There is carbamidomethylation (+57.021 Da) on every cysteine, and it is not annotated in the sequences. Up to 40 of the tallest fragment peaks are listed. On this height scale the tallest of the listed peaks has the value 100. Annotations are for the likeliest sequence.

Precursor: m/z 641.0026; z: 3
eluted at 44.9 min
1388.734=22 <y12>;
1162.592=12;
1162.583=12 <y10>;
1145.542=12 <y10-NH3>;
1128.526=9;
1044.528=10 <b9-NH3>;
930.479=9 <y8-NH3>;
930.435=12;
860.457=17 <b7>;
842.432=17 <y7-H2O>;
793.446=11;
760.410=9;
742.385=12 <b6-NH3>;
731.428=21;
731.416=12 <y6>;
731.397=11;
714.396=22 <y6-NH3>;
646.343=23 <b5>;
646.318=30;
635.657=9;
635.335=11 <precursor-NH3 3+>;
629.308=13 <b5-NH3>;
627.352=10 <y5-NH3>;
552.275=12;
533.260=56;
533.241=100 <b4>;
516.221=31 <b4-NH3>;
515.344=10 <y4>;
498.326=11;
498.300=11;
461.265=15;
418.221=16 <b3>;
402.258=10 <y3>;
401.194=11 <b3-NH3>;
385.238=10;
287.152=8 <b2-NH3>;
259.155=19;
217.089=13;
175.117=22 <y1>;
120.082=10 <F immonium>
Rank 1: RFNDLITNSESEIARR
Certainty: 99%
Chemical formula: C80H133N27O28
Bond coverage: 9 of 15
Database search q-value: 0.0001
Protein: Coiled-coil domain-containing protein 40 (Ccdc40, Q8BI79)
Observed mass: 1919.986 Da
Order taken from the database: R1-N3, N8-E10, S11-E12, A14-R15

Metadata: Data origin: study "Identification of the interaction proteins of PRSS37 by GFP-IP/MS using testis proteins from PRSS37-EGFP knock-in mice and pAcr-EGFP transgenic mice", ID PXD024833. Sample organism: Mus musculus. Testis lysates immunoprecipitated with anti-GFP mAb magnetic beads; SDS elution, TCA precipitation, reduction/alkylation, trypsin digestion; nanoLC C18 90 min gradient on TripleTOF 5600, IDA mode. Sample details: material: testis; genotype: PRSS37-EGFP knock-in heterozygous; extract: anti-GFP immunoprecipitation. Digested with trypsin. Acquisition was done on TripleTOF 5600.